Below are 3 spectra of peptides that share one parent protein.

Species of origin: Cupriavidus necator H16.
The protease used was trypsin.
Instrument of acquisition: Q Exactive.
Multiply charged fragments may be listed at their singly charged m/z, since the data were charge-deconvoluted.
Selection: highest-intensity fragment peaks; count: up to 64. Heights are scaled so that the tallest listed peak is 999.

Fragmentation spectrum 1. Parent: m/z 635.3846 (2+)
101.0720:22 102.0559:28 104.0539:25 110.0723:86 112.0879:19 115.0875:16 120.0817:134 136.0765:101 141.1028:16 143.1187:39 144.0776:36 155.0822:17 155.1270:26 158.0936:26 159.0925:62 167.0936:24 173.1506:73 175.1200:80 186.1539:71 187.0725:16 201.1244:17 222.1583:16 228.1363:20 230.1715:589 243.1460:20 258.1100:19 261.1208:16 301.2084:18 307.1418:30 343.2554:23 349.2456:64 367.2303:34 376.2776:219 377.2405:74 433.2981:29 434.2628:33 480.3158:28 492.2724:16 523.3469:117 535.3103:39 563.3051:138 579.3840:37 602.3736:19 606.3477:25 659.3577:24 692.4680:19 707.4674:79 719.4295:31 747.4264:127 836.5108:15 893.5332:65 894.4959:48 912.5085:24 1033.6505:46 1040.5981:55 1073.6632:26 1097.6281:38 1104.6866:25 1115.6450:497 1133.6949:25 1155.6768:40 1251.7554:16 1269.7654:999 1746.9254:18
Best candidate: [+229.1629]-FGEALFK[+229.1629] - probable, 95%
Marked peaks: 1269.77: precursor | 230.17: cleaved tag | 376.28: y1 | 563.31: b3 | 120.08: Imm-F | 747.43: b5 | 523.35: y2 | 707.47: y4 | 377.24: b1 | 893.53: y6 | 349.25: a1 | 894.50: b6 | 535.31: a3 | 434.26: b2 | 719.43: a5 | 102.06: Imm-E | 258.11: int(GEA) | 836.51: y5

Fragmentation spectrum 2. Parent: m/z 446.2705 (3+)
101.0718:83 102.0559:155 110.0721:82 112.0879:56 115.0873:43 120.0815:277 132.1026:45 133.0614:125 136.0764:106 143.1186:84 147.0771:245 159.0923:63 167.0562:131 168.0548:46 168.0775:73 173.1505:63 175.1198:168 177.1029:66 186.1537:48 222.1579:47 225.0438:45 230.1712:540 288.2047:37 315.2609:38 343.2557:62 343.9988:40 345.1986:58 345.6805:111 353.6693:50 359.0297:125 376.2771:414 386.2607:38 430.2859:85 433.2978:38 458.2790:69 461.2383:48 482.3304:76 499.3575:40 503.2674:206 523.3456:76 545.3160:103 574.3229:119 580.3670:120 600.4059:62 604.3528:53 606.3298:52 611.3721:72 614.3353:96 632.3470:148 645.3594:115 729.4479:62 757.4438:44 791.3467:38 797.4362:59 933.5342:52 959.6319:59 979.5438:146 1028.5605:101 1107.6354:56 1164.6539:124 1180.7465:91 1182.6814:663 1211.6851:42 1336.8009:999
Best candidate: [+229.1629]-LREEGFK[+229.1629] - secure, 99%
Marked peaks: 1336.80: precursor | 230.17: cleaved tag | 376.28: y1 | 120.08: Imm-F | 102.06: Imm-E | 580.37: y3 | 482.33: b2-NH3 | 523.35: y2 | 611.37: b3-NH3 | 729.45: a4 | 343.26: b1 | 600.41: a3 | 797.44: b5-NH3 | 112.09: Imm-R-NH3 | 757.44: b4 | 499.36: b2 | 315.26: a1

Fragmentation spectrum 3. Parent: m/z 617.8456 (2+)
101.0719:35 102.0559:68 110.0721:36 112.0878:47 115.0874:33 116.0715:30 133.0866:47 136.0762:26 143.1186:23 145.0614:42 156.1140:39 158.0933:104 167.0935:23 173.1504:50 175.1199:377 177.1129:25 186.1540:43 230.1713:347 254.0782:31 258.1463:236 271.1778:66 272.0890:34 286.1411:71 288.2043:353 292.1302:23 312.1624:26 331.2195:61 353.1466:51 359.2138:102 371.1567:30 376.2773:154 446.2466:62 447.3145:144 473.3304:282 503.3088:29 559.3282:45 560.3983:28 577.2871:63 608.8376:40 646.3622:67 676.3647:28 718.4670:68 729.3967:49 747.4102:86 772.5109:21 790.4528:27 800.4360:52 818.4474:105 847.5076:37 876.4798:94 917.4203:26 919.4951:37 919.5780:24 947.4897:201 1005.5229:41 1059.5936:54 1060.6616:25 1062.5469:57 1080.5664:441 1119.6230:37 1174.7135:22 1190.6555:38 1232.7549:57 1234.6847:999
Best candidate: [+229.1629]-ESLSTAELR - secure, 99%
Marked peaks: 1234.68: precursor | 175.12: y1 | 288.20: y2 | 230.17: cleaved tag | 947.49: b7 | 818.45: b6 | 158.09: y1-NH3 | 359.21: b1 | 876.48: y8 | 747.41: b5 | 102.06: Imm-E | 646.36: b4 | 271.18: y2-NH3 | 446.25: b2 | 331.22: a1 | 800.44: b6-H2O | 729.40: b5-H2O | 112.09: Imm-R-NH3 | 559.33: b3 | 608.84: precursor-H2O++ | 919.50: a7 | 676.36: y6 | 790.45: a6

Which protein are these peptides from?
Carbamoyl phosphate synthase large chain (carB2, Q0K8Y0).

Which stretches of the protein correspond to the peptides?
LREEGFK (37-43), ESLSTAELR (484-492), FGEALFK (932-938).

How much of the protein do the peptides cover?
The covered part amounts to 23 of 1082 residues (2%).